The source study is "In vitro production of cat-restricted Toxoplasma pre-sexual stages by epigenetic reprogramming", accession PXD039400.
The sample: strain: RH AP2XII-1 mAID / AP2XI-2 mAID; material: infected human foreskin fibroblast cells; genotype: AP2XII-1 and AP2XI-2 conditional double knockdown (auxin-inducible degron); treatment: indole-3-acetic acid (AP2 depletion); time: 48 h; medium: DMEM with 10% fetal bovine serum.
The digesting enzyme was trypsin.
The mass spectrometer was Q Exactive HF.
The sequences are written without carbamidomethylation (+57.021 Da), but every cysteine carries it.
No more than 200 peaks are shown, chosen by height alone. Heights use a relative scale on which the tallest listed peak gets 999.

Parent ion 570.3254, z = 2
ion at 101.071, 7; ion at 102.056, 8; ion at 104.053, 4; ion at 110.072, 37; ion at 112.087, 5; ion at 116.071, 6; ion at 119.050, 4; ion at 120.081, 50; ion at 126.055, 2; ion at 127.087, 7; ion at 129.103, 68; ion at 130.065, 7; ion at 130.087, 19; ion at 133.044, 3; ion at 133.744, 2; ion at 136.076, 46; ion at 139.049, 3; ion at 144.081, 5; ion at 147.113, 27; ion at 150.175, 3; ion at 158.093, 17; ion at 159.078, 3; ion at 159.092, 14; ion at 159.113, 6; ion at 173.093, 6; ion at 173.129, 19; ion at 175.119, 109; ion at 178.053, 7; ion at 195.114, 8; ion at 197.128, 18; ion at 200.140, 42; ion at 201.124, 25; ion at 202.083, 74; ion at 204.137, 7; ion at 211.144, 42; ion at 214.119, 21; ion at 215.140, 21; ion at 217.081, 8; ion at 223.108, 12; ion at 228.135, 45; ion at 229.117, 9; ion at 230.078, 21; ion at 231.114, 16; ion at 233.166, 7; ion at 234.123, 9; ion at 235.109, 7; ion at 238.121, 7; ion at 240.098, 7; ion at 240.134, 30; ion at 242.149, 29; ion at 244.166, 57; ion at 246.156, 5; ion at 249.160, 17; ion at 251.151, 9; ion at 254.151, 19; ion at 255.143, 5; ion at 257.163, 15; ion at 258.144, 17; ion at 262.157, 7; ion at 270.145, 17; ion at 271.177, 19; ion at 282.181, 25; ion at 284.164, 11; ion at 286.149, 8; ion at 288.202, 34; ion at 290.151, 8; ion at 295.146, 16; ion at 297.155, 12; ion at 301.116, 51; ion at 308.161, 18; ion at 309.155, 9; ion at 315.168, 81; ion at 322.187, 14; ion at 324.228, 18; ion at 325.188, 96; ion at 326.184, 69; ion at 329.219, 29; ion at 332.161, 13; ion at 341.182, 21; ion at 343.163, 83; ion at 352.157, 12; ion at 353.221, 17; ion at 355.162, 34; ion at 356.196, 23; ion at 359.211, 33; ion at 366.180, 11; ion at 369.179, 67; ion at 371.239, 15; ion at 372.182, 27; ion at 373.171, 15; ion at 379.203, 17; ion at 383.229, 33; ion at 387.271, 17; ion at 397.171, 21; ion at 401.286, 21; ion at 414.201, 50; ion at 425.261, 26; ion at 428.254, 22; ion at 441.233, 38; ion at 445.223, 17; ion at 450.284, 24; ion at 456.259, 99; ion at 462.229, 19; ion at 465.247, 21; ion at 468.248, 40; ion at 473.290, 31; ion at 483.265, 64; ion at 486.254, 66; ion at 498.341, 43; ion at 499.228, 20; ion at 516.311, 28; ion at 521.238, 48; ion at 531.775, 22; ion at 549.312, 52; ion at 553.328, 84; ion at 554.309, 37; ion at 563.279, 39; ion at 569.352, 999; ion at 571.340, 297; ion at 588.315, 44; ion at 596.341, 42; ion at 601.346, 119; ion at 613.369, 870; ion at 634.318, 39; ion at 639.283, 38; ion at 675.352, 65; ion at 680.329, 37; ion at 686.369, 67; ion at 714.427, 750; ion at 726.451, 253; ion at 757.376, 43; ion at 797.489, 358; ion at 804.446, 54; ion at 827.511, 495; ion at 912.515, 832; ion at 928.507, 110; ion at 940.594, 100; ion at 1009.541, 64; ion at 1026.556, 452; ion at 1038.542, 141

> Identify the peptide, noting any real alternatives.
- INDALPEVLR (prob. 99%)

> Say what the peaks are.
102.06 E immonium | 112.09 R-NH3 immonium | 158.09 y1-NH3 | 175.12 y1 | 200.14 a2 | 201.12 int. EV-CO | 202.08 int. ND-CO | 211.14 int. LP | 228.14 b2 | 229.12 int. EV | 230.08 int. ND | 271.18 y2-NH3 | 282.18 int. ALP | 288.20 y2 | 301.12 int. NDA | 315.17 a3 | 343.16 b3 | 387.27 y3 | 397.17 b4-NH3 | 414.20 b4 | 516.31 y4 | 596.34 y5-NH3 | 613.37 y5 | 726.45 y6 | 797.49 y7 | 912.52 y8 | 1009.54 y9-NH3 | 1026.56 y9

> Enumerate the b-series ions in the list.
b2, b3 and b4.

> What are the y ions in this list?
y1, y2, y3, y4, y5, y6, y7, y8 and y9.

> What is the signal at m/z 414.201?
m/z 414.201 is identified as b4, representing the first 4 residues (INDA), charge 1+.

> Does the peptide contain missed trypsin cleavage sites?
None were missed.